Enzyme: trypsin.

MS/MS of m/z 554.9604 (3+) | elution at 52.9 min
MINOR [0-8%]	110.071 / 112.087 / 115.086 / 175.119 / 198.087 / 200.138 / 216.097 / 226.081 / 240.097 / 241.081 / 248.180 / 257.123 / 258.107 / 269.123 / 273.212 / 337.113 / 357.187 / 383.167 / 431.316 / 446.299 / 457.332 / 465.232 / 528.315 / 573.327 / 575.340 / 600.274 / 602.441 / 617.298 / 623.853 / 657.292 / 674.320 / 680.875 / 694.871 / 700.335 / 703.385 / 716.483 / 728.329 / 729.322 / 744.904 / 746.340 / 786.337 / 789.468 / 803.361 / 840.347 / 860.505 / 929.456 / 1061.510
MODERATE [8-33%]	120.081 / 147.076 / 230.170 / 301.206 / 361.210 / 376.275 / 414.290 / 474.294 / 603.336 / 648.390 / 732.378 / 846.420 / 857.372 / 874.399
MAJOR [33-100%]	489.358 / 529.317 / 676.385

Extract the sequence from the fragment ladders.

The uncharged mass of the precursor at m/z 554.9604 (3+) is 1661.859 Da.

y series, C-terminal end first, starting from the mass of water plus a proton (19.018):
y1 147.076: +128.058 = Q
y 674.320: +527.244 = a gap, not read here
y 803.361: +129.041 = E
y 874.399: +71.038 = A
From the final y ion to the whole peptide (MH+): 788.47 = a gap, not read here

b series read N-terminus first; origin at a proton (1.007):
b1 301.206: +300.199 = A with the terminal +229.16
b2 414.290: +113.084 = L/I
b3 529.317: +115.027 = D
b4 676.385: +147.068 = F
b5 789.468: +113.083 = L/I
b6 860.505: +71.037 = A

Sequence with mass gaps: (tmt)-ALDFLAE[527.244]Q. Mass does not tell L from I, so L stands for either.

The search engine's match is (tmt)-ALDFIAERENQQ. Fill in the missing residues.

The gap of 527.244 is RENQ, calculated 527.245.
The peptide's calculated mass is 1661.858 Da.

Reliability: 99%
Assigned peaks: 529.317 b3 | 676.385 b4 | 120.081 imm(F) | 230.170 tag ion | 874.399 y7 | 147.076 y1 | 301.206 b1 | 857.372 y7-NH3 | 648.390 a4 | 414.290 b2 | 789.468 b5 | 694.871 b10(2+) | 803.361 y6 | 273.212 a1 | 257.123 y2-H2O | 657.292 y5-NH3 | 258.107 y2-NH3 | 674.320 y5 | 357.187 int AER | 112.087 imm(R-NH3) | 860.505 b6 | 786.337 y6-NH3 | 573.327 b8(2+)
Probably mixed in: (tmt)-MLEENTNILK(tmt), charge 3, m/z 554.99; its peaks: 376.275 y1 | 474.294 b2 | 489.358 y2 | 602.441 y3 | 603.336 b3 | 716.483 y4 | 732.378 b4 | 846.420 b5 | 1061.510 b7